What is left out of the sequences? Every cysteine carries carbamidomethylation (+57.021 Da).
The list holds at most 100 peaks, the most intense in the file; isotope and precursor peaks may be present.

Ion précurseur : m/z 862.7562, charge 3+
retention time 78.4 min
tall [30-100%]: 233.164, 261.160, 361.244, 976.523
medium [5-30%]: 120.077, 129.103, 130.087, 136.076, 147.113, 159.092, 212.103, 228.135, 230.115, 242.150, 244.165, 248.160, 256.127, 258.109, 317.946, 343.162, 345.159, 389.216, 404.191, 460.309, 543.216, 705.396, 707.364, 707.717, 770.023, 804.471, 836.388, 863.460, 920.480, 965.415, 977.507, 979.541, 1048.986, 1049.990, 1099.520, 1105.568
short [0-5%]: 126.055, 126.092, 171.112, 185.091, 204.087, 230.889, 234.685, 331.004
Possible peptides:
* FLQTSGWKFEEQEGDVNMVLTK 99%
Modified residues: none; Formula: C116H176N28O37S; Bonds covered: 11 of 21; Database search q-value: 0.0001; Protein match: Mitochondrial acidic protein MAM33, putative (PF3D7_1434800, Q8ILB6); Position in protein: 93-114; Taxon: Plasmodium falciparum; Stretches of unproven order: F1-L2, S5-Q12, G14-D15, N17-M18
Fragment assignments:
y1: 147.113
y2: 248.160
y3: 361.244
y4: 460.309
y6: 705.396
y7: 804.471
y9: 976.523
y10: 1105.568
y18++: 1048.986
y19++: 1099.520
b2: 261.160
b3: 389.216
y1-H2O: 129.103
y1-NH3: 130.087
a2: 233.164
int QT-H2O: 212.103
int QT: 230.115
int LQ: 242.150
int EQ: 258.109
int VNM: 345.159
immonium W: 159.092

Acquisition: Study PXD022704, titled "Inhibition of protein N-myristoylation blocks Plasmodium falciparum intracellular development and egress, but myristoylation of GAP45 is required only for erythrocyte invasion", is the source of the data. Species of origin: Plasmodium falciparum 3D7. The study tests how inhibiting N-myristoyltransferase with IMP-1002 during schizogony affects protein myristoylation in synchronized blood-stage Plasmodium falciparum. Parasites were metabolically labelled with the myristic acid analogue YnMyr for 11 hours (34 to 45 hours post-invasion) in the presence of IMP-1002 or DMSO. Labelled proteins were click-tagged, enriched on neutravidin and quantified label-free, with 3 biological replicates each injected 3 times. Enzyme used for proteolysis: trypsin. Analysis was carried out on Q Exactive.